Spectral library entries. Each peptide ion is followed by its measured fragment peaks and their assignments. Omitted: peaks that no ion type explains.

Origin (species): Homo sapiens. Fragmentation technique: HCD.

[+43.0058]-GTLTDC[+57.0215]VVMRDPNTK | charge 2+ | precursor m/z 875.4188
129.103 11 y1-H2O+
130.087 6 y1-NH3+
147.113 17 y1+
184.072 3 b2-H2O+
202.082 23 b2+
212.104 3 internal PN
230.150 4 y2-H2O+
248.161 20 y2+
287.172 5 a3+
297.155 12 b3-H2O+
313.152 10 internal PNT
315.167 17 b3+
345.182 2 y3-NH3+
398.204 5 b4-H2O+
416.213 12 b4+
441.246 10 y4-H2O+
442.231 9 y4-NH3+
459.257 100 y4+
513.229 4 b5-H2O+
574.281 4 y5+
610.305 3 y10++
730.383 12 y6+
861.425 14 y7+
866.910 10 precursor-NH3++
960.489 23 y8+
1059.562 5 y9+
1219.590 9 y10+
1274.561 9 b11-NH3+
1291.580 47 b11+
1334.625 13 y11+
1435.675 14 y12+
Chance of being right: 0.99

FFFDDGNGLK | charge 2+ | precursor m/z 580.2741
120.081 100 Imm-F
129.102 3 y1-H2O+
130.086 2 y1-NH3+
147.112 3 y1+
267.148 36 a2+
295.143 7 b2+
317.218 3 y3+
344.118 1 internal DGNG
488.282 7 y5+
586.286 1 y6-NH3+
603.308 7 y6+
718.334 9 y7+
848.374 2 y8-NH3+
865.403 21 y8+
1012.474 3 y9+
Chance of being right: 0.99